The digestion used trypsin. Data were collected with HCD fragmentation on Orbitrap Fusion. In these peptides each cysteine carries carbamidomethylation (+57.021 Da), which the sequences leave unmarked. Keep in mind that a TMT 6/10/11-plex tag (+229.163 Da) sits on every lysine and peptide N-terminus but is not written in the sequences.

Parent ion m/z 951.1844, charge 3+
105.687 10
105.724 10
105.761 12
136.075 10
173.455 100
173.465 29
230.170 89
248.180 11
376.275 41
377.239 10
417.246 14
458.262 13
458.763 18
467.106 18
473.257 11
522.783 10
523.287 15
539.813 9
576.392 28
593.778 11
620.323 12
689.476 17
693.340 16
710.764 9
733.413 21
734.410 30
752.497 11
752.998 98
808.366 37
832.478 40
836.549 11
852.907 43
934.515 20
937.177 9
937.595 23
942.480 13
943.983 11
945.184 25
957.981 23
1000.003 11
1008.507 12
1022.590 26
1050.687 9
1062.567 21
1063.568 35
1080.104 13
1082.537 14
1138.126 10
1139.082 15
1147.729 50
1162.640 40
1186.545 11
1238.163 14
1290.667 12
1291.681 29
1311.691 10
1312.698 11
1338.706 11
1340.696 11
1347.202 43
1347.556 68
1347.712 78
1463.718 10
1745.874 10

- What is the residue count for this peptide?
  19 amino acid residues.

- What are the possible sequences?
  FSNDDSSSYDKPITFLSLK
Assignment confidence: 0.99

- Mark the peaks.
  136.075 Imm-Y, 230.170 whole tag, 376.275 y1+, 377.239 b1+, 576.392 y3+, 689.476 y4+, 693.340 b4+, 733.413 internal YDKP, 752.998 y9++, 808.366 b5+, 836.549 y5+, 852.907 b11++, 937.595 y6+, 945.184 precursor-H2O+++, 957.981 b13++, 1008.507 b14++, 1022.590 y14++, 1050.687 y7+, 1080.104 y15++, 1147.729 y8+, 1238.163 y18++, 1347.556 b10+

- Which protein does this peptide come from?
  Ral GTPase-activating protein subunit beta (RALGAPB, Q86X10), residues 641 to 659.